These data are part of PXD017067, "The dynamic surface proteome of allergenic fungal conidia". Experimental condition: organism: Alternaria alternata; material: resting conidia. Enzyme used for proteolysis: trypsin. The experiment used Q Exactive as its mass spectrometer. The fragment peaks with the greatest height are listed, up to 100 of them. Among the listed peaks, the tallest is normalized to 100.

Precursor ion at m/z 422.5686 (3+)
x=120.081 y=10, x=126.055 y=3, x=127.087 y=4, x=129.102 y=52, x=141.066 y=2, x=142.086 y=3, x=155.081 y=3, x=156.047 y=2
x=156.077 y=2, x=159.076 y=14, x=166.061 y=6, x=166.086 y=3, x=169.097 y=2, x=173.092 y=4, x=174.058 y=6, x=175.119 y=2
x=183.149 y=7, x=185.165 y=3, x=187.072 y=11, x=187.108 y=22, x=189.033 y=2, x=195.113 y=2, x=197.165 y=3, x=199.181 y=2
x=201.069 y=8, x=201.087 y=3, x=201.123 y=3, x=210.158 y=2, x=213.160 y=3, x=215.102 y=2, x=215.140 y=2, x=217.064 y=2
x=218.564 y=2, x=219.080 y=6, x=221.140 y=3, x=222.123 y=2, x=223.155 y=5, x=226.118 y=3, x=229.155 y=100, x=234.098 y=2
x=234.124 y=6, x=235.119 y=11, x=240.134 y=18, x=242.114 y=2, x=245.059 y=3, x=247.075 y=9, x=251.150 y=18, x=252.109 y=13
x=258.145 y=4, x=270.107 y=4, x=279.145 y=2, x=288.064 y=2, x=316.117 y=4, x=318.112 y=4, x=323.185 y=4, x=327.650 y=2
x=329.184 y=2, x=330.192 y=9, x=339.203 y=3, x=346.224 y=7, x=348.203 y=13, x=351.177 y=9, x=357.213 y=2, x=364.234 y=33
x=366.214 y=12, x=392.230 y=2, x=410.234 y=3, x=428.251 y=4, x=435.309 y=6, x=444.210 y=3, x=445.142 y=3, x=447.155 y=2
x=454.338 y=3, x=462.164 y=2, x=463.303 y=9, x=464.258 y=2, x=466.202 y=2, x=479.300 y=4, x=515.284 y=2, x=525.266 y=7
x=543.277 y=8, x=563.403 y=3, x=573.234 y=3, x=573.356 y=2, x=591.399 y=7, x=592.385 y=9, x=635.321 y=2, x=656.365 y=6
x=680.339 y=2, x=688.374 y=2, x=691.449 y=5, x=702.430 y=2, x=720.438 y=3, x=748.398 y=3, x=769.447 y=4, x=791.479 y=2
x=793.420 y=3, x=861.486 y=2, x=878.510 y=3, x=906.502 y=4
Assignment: MDAEKVLIHPL
Posterior probability: 99%
Intensity explained: 35%
Cleavages seen: 8 of 10
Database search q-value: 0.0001
Order taken from the database: M1-D2, P10-L11
Peak labels:
mz,ion
229.155,y2
364.234,internal LIH
348.203,y3-H2O
366.214,y3
463.303,internal VLIH
592.385,y5
247.075,b2
219.080,a2
691.449,y6
318.112,b3
316.117,internal DAE
428.251,internal AEKV
479.300,y4
339.203,internal EKV-H2O
454.338,internal KVLI
444.210,internal DAEK
357.213,internal EKV
447.155,b4
329.184,internal AEK